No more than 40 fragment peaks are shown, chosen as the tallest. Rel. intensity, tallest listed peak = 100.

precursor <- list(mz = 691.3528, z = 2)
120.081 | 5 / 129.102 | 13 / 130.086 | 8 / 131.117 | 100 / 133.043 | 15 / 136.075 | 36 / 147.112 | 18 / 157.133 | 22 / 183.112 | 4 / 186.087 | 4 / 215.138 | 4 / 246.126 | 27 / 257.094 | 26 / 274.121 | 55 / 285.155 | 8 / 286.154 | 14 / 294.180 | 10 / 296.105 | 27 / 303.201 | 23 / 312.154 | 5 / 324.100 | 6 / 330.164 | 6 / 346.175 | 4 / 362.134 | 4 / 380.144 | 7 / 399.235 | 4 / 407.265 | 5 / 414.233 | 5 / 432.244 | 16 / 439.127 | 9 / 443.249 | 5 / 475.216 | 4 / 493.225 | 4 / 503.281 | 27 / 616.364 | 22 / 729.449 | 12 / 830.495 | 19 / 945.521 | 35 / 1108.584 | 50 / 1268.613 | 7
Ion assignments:
- y1, 147.112
- y3, 303.201
- y4, 432.244
- y5, 503.281
- y6, 616.364
- y7, 729.449
- y8, 830.495
- y9, 945.521
- y10, 1108.584
- y11, 1268.613
- b2, 274.121
- y1-H2O, 129.102
- y1-NH3, 130.086
- y4-H2O, 414.233
- a2, 246.126
- int TL, 215.138
- int C(cam)Y-CO, 296.105
- int DTL-H2O, 312.154
- int C(cam)Y, 324.100
- int DTL, 330.164
- int YDT-H2O, 362.134
- int YDT, 380.144
- int C(cam)YD, 439.127
- int DTLL, 443.249
- int YDTL, 493.225
- imm. C(cam), 133.043
- imm. Y, 136.075
Proposed sequence: LC(cam)YDTLLAEGVK
Probability: 0.99
Next best: none found
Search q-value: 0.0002

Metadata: The protein sample was treated with trypsin for digestion. The measurements used Q Exactive HF as the mass spectrometer and HCD for fragmentation.